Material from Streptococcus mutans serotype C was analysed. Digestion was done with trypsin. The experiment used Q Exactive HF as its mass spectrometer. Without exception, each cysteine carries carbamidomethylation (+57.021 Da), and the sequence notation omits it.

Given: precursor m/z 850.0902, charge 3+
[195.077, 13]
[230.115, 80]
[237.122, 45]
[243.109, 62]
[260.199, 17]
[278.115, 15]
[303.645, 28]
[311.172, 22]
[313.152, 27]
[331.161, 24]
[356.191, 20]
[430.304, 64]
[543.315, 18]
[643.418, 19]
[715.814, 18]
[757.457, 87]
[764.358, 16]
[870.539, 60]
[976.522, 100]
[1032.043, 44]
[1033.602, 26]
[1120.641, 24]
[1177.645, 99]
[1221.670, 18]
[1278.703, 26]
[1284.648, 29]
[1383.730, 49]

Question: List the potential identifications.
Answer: TQTYGNVTYNQTGSYLNNVGLIK (prob. 99%)

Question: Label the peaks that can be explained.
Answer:
- y2 +IK, 260.199
- y4 +GL, 430.304
- y6 +NV, 643.418
- y7 +N, 757.457
- y8 +L, 870.539
- y9 +Y, 1033.602
- y10 +S, 1120.641
- y11 +G, 1177.645
- y12 +T, 1278.703
- b2 +TQ, 230.115
- b3 +T, 331.161
- b7, 764.358
- b3-H2O, 313.152
- internal NQ, 243.109
- internal YN, 278.115

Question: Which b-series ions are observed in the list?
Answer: b2, b3 and b7.

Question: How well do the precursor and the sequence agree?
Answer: Taking 850.0941 as the calculated m/z, the error equals -4.6 ppm.

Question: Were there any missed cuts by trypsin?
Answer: No, none.